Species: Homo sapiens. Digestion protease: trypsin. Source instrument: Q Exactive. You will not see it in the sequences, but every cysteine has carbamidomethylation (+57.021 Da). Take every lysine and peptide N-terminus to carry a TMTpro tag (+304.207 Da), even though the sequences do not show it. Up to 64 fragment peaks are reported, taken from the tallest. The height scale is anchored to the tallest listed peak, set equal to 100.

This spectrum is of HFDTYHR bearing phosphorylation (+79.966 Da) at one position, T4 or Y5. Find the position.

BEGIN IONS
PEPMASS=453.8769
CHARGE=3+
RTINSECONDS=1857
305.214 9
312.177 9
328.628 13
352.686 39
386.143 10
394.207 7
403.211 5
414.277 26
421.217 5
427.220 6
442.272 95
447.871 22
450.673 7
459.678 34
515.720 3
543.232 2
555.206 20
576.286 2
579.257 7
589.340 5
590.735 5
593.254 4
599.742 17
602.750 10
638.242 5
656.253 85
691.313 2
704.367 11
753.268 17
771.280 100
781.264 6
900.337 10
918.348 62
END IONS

Supporting ion data: b4^2 at 403.211 and y3 at 555.206. Fit: Y5, not T4. The modification is placed on Y5, which gives HFDTY[+79.9663]HR.

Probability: 99%
Peak labels: [(305.214, "tag ion"), (312.177, "y2"), (328.628, "y4^2"), (352.686, "b3^2"), (386.143, "y5^2"), (394.207, "b4-18^2"), (403.211, "b4^2"), (414.277, "a1"), (421.217, "parent-98^3"), (442.272, "b1"), (447.871, "parent-18^3"), (450.673, "y6-18^2"), (459.678, "y6^2"), (515.720, "b5-18^2"), (555.206, "y3"), (589.340, "b2"), (593.254, "b6^2"), (638.242, "y4-18"), (656.253, "y4"), (704.367, "b3"), (753.268, "y5-18"), (771.280, "y5"), (900.337, "y6-18"), (918.348, "y6")]